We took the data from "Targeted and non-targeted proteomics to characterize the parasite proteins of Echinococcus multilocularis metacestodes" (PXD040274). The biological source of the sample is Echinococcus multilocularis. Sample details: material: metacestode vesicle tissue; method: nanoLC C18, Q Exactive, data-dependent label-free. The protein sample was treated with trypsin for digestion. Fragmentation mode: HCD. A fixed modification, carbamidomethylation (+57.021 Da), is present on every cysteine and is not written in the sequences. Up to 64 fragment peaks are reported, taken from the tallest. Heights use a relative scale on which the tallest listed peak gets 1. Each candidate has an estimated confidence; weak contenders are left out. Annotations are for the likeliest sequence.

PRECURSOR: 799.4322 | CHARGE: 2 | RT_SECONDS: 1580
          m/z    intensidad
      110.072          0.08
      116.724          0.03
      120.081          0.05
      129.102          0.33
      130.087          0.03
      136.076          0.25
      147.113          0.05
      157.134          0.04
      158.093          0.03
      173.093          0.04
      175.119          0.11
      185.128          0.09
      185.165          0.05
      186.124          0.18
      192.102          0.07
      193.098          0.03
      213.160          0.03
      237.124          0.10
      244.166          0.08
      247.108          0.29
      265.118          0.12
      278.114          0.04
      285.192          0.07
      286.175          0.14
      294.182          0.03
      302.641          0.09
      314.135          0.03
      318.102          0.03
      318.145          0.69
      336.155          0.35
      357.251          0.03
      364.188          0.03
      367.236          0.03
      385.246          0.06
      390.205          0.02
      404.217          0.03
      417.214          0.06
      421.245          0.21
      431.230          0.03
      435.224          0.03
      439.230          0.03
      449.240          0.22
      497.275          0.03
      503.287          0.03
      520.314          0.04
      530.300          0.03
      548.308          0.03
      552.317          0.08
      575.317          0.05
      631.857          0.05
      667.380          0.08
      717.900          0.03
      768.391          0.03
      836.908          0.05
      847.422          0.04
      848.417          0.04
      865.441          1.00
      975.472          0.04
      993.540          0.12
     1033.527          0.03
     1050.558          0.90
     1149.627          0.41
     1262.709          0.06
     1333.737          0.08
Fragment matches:
mz,ion
175.119,y1 +R
439.230,y3 +TY
552.317,y4 +I
768.391,y6 +SE
865.441,y7 +P
993.540,y8 +K
497.275,y8(2+)
1050.558,y9 +G
1149.627,y10 +V
575.317,y10(2+)
1262.709,y11 +L
631.857,y11(2+)
1333.737,y12 +A
667.380,y12(2+)
717.900,y13(2+) +T
265.118,b2 +YT
336.155,b3 +A
449.240,b4 +L
548.308,b5 +V
158.093,y1-NH3
848.417,y7-NH3
1033.527,y9-NH3
247.108,b2-H2O
318.145,b3-H2O
431.230,b4-H2O
530.300,b5-H2O
237.124,a2
421.245,a4
520.314,a5
157.134,internal AL-CO
173.093,internal TA
185.128,internal AL
185.165,internal LV-CO
186.124,internal GK
213.160,internal LV
285.192,internal VGK
286.175,internal TAL
314.135,internal PSE
385.246,internal TALV
136.076,immonium Y
Plausible peptides:
#1 YTALVGKPSEITYR [0.99]
Modified residues: none
Molecular formula: C73H116N18O22
Theoretical neutral mass: 1596.8512 Da
Precursor error: -0.8 ppm
Explained intensity: 83%
Bond coverage: 11 of 13
Protein's organism: Echinococcus multilocularis
Residues whose order the peaks leave open: S9-E10, T12-Y13